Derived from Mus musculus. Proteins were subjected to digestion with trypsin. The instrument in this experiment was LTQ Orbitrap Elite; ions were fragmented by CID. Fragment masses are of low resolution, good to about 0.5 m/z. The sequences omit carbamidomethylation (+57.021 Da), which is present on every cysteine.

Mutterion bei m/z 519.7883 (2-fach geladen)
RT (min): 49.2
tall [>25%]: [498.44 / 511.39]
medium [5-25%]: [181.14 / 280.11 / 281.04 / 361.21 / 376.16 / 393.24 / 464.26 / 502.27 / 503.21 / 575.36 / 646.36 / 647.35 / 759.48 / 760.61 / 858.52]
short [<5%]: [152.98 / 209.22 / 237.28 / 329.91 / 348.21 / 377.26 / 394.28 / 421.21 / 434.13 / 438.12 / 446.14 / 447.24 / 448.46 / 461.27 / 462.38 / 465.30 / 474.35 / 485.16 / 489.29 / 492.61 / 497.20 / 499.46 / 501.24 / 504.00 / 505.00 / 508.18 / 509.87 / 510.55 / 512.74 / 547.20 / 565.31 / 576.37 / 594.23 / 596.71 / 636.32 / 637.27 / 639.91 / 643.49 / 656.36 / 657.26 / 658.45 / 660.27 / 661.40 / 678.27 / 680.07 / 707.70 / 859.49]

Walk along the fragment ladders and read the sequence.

In neutral form, the 2+ precursor at m/z 519.7883 has a mass of 1037.562 Da.

Series: y; read from: C-terminus; start: water plus a proton (19.018):
y ion 361.21: +342.19 = maybe R + W; order not shown
y ion 474.35: +113.14 = L/I
y ion 575.36: +101.01 = T
y ion 646.36: +71.00 = A
y ion 759.48: +113.12 = L/I
y ion 858.52: +99.04 = V
Difference between MH+ and the last y ion: 180.05 = residues not identified by this step

In the b series, reading runs from the N-terminus and begins at a proton (1.007):
b ion 181.14: +180.13 = residues not identified by this step
b ion 280.11: +98.97 = V
b ion 393.24: +113.13 = L/I
b ion 464.26: +71.02 = A

From these steps alone: <gap 180.13>VLATL<gap 342.19>. Read L as L or I.

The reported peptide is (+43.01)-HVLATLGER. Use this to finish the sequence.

180.13 = (+43.01)-H (calculated 180.065)
342.19 = GER (calculated 342.165)
Calculated mass 1037.562 Da; observed 1037.562 Da.

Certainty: 85%
Fragment ions: 646.36 is y6 | 759.48 is y7 | 575.36 is y5 | 280.11 is b2 | 858.52 is y8 | 393.24 is b3 | 361.21 is y3 | 647.35 is y6+i | 181.14 is b1 | 760.61 is y7+i | 464.26 is b4 | 474.35 is y4 | 859.49 is y8+i | 576.37 is y5+i | 465.30 is b4+i | 394.28 is b3+i